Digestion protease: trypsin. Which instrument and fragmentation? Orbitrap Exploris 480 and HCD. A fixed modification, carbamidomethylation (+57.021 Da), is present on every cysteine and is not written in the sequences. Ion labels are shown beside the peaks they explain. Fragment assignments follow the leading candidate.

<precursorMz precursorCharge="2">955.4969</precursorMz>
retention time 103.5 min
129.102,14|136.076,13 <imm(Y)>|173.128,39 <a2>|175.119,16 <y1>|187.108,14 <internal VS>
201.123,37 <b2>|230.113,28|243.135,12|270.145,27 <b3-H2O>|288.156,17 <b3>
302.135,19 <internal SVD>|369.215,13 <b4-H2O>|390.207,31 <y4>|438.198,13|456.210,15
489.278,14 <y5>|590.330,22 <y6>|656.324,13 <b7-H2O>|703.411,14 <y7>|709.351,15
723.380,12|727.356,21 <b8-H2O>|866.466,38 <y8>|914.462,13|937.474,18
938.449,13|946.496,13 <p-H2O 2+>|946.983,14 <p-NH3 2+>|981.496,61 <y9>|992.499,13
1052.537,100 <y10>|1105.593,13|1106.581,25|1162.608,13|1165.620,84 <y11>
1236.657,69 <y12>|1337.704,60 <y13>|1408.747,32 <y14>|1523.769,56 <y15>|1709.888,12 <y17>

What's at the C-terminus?
Arginine (R)

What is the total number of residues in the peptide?
The peptide is 19 residues long.

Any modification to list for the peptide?
No.

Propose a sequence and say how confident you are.
TVSVDATALADYLTVGASR [99%]

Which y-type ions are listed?
y1, y4, y5, y6, y7, y8, y9, y10, y11, y12, y13, y14, y15 and y17.

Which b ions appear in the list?
b2 and b3.